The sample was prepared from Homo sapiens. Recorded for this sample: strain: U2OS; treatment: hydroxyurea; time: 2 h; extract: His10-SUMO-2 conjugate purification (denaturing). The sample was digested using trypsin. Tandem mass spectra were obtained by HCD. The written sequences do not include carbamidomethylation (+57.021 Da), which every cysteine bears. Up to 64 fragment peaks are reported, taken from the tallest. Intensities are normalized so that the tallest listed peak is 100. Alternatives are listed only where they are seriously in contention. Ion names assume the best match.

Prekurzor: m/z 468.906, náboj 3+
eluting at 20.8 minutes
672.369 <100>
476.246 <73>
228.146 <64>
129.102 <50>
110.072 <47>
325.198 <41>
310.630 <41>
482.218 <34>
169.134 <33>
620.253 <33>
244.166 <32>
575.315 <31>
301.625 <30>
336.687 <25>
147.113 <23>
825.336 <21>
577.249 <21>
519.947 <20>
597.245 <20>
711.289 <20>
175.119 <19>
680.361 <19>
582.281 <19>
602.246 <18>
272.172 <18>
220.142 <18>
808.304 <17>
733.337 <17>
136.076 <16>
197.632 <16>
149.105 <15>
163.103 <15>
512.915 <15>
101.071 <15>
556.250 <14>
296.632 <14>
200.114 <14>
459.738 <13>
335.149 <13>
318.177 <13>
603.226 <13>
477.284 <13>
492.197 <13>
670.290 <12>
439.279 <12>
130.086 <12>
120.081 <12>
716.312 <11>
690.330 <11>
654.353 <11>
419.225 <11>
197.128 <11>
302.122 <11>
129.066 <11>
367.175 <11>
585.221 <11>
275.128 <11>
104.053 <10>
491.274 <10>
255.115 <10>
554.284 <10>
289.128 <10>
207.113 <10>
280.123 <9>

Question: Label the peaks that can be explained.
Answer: 147.113 = y1 +K; 318.177 = y3 +GN; 419.225 = y4 +T; 476.246 = y5 +G; 575.315 = y6 +V; 672.369 = y7 +P; 336.687 = y7^2+; 492.197 = b4; 620.253 = b5 +Q; 310.630 = b5^2+; 733.337 = b6 +L; 367.175 = b6^2+; 129.102 = y1-H2O; 130.086 = y1-NH3; 654.353 = y7-H2O; 602.246 = b5-H2O; 603.226 = b5-NH3; 301.625 = b5-H2O^2+; 716.312 = b6-NH3; 169.134 = PV-CO internal; 197.128 = PV internal; 101.071 = immonium Q; 110.072 = immonium H

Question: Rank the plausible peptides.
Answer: (carb)-HSHSQLPVGTGNK [secure, 99%]

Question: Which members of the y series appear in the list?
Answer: y1, y3, y4, y5, y6 and y7.

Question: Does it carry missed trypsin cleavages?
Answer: Missed cleavages: none.